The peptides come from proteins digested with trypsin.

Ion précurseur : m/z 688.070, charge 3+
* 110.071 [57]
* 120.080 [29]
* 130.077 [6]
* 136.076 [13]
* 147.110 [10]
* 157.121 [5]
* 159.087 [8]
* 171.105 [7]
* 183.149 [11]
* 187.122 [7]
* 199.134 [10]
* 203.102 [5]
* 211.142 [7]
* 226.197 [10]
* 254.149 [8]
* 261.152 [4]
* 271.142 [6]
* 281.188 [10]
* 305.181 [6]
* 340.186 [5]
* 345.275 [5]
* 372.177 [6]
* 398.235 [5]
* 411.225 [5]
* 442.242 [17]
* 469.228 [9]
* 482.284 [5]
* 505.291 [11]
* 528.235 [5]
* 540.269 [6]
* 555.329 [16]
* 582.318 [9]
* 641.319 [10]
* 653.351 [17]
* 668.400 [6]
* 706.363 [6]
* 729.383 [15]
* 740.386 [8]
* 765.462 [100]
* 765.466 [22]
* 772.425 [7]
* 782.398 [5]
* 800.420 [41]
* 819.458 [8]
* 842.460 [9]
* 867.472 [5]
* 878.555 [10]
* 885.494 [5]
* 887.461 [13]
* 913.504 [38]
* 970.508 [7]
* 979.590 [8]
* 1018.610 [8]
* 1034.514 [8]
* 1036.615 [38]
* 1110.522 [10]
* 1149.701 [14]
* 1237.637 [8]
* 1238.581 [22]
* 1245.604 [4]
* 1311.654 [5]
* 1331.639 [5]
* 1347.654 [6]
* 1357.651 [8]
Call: APIEELFIIGTLPILHGTK
Chance of being right: 99%
Molecular formula: C98H160N22O26
Calculated monoisotopic mass: 2061.1874 Da
Explained intensity: 61%
Bonds covered: 13 of 18
Precursor neutral mass: 2061.188 Da
Fragment assignments: y7 at 765.462, imm(H) at 110.071, b7 at 800.420, y10 at 1036.615, b8 at 913.504, imm(F) at 120.080, b6 at 653.351, y4 at 442.242, y5 at 555.329, int. PIEELF at 729.383, y11 at 1149.701, int. PI-CO at 183.149, y8 at 878.555, int. PIEE at 469.228, int. PIEEL at 582.318, y9 at 979.590, y10-H2O at 1018.610, a7 at 772.425, int. PI at 211.142, y6 at 668.400, b5 at 540.269, y3 at 305.181, int. IEE at 372.177, b4 at 411.225, int. PIE at 340.186, b7-H2O at 782.398